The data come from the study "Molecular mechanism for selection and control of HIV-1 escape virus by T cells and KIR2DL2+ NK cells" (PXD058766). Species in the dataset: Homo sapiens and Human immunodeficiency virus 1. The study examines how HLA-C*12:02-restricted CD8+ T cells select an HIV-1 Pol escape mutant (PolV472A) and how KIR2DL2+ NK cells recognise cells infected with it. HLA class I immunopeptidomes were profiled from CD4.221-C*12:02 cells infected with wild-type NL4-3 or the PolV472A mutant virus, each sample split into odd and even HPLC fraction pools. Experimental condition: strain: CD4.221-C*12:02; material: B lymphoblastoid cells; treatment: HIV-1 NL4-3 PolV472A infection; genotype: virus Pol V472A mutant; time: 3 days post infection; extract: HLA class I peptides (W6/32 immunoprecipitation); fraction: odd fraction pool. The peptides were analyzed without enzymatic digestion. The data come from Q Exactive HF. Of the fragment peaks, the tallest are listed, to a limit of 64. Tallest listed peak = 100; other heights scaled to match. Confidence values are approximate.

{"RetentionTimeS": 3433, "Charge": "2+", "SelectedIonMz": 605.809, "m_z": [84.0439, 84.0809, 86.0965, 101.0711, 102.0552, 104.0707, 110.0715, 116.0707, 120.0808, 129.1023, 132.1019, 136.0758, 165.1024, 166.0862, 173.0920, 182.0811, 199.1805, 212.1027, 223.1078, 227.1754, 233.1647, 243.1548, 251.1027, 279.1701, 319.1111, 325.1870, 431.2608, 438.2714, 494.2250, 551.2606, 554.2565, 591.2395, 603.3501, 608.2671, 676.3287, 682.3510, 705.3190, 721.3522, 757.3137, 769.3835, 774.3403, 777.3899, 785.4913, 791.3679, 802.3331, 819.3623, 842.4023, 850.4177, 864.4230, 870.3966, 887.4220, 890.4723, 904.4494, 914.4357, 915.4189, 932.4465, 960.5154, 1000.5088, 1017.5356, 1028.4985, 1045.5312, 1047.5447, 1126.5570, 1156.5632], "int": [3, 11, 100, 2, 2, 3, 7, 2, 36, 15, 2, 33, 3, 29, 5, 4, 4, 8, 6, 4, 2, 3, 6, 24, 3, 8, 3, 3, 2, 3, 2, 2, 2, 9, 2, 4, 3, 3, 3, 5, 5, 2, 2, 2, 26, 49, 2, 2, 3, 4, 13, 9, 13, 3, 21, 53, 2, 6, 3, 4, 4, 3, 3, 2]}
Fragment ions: 86.0965 = immonium L/I; 932.4465 = b8; 819.3623 = b7; 120.0808 = immonium F; 136.0758 = immonium Y; 166.0862 = y1; 802.3331 = b7-NH3; 279.1701 = y2; 915.4189 = b8-NH3; 904.4494 = a8; 84.0809 = immonium K-NH3; 608.2671 = b5; 325.1870 = PNL internal; 212.1027 = NP internal; 251.1027 = b2; 223.1078 = a2; 227.1754 = LL internal; 199.1805 = LL-CO internal; 1045.5312 = b9; 1028.4985 = b9-NH3; 914.4357 = b8-H2O; 705.3190 = b6; 1017.5356 = a9; 438.2714 = PNLL internal; 1047.5447 = y9; 603.3501 = y5; 791.3679 = a7; 960.5154 = y8; 494.2250 = b4; 591.2395 = b5-NH3
Candidates, best first:
- YSKDNPNLLF (very strong)
Modified residues: none; Calculated mass: 1209.6030 Da; Bonds covered: 8 of 9; Precursor neutral mass: 1209.603 Da; Order taken from the database: K3-D4